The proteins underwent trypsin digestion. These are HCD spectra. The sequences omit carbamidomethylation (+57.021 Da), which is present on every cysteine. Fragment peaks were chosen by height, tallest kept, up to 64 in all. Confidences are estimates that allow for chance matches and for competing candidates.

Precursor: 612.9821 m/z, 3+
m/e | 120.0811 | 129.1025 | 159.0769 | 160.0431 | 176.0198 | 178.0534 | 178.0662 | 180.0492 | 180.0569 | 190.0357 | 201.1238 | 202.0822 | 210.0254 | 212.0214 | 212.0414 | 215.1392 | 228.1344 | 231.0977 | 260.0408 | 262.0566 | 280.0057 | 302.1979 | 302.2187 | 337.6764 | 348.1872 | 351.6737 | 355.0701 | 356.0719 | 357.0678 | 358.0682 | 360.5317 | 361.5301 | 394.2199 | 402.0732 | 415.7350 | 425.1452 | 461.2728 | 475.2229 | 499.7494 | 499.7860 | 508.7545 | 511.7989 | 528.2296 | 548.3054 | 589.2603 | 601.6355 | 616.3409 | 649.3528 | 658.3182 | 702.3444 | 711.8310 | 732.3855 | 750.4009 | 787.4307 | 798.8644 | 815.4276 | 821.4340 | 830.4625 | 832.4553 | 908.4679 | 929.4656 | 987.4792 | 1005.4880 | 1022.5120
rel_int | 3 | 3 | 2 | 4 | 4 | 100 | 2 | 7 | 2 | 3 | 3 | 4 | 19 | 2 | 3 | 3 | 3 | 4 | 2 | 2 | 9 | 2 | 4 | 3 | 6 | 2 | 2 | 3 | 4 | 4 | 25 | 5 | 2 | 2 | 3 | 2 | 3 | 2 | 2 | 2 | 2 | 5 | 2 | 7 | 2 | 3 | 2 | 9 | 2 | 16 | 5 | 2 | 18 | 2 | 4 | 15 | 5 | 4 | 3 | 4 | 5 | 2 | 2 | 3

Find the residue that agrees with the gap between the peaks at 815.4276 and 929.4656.
Observed 114.0380, residue mass 114.0429, matched to asparagine (N).

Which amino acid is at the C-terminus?
K, that is, lysine.

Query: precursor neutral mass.
Subtract 1.00728 from the m/z and multiply the result by 3: 1835.924 Da.

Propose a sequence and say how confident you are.
1. SDRETLLNSATTSLNSK, 0.99

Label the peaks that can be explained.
[(129.1025, "y1-H2O+"), (348.1872, "y3+"), (351.6737, "b6++"), (461.2728, "y4+"), (499.7494, "b9-H2O++"), (508.7545, "b9++"), (548.3054, "y5+"), (589.2603, "b5+"), (649.3528, "y6+"), (702.3444, "b6+"), (732.3855, "y7-H2O+"), (750.4009, "y7+"), (787.4307, "a7+"), (815.4276, "b7+"), (821.4340, "y8+"), (908.4679, "y9+"), (929.4656, "b8+"), (1005.4880, "y10-NH3+"), (1022.5120, "y10+")]

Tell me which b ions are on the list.
b5, b6, b7, b8 and b9.

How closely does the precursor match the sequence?
The theoretical m/z is 612.9814, which gives an error of +1.1 ppm.

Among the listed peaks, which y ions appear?
y3, y4, y5, y6, y7, y8, y9 and y10.

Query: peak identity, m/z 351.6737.
The peak at m/z 351.6737 belongs to b6++, i.e. the first 6 residues (SDRETL), charge 2+.